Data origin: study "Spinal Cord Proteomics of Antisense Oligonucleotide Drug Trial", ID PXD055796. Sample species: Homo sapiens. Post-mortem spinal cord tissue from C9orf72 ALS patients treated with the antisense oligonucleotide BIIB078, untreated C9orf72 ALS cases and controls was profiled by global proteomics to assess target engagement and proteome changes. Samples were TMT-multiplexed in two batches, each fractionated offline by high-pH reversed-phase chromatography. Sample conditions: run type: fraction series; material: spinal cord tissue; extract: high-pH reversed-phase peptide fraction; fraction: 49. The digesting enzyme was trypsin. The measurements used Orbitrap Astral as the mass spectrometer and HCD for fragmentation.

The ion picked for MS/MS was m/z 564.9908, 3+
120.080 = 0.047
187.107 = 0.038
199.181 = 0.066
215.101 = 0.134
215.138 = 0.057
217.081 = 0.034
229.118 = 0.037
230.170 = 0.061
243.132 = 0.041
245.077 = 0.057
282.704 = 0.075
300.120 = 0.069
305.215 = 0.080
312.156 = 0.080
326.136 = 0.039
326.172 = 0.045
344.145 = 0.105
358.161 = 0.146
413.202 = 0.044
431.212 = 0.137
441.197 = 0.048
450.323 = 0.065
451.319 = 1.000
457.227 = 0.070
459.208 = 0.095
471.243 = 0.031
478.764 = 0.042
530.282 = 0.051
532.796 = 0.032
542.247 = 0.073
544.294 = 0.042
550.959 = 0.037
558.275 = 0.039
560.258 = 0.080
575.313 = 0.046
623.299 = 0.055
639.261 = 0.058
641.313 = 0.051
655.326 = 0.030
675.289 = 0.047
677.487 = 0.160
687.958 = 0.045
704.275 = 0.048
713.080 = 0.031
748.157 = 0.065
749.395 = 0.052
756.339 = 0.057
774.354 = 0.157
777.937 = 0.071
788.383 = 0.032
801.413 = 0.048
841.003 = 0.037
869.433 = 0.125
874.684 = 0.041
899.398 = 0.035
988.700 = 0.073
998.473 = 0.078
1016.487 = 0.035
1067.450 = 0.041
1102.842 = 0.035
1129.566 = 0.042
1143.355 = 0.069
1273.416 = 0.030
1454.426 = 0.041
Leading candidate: VDELTTDLEILK[+304.2071]
Est. probability: 0.99
Modifications: a TMTpro tag on K12 | Elemental formula: C69[13C]7H130N14[15N]2O26 | Error: -0.7 ppm | Intensity explained: 61% | Cleavages seen: 8 of 11 | Protein: Dynactin subunit 1 (DCTN1, Q14203) | Taxon: Homo sapiens | Order not shown by the fragments: V1-D2, T6-D7, L8-E9
Peaks accounted for: 451.319 = y1 | 677.487 = y3 | 774.354 = b7 | 358.161 = internal-DEL | 431.212 = internal-LTTD | 215.101 = b2 | 869.433 = b8-H2O | 344.145 = b3 | 459.208 = internal-DELT | 305.215 = whole tag | 998.473 = b9-H2O | 282.704 = y2++ | 457.227 = b4 | 756.339 = b7-H2O | 245.077 = internal-DE | 215.138 = internal-LT | 530.282 = a5 | 641.313 = b6-H2O | 1129.566 = b10 | 243.132 = internal-EL | 558.275 = b5 | 326.136 = b3-H2O | 187.107 = a2 | 229.118 = internal-DL | 1016.487 = b9 | 217.081 = internal-TD | 471.243 = internal-DLEI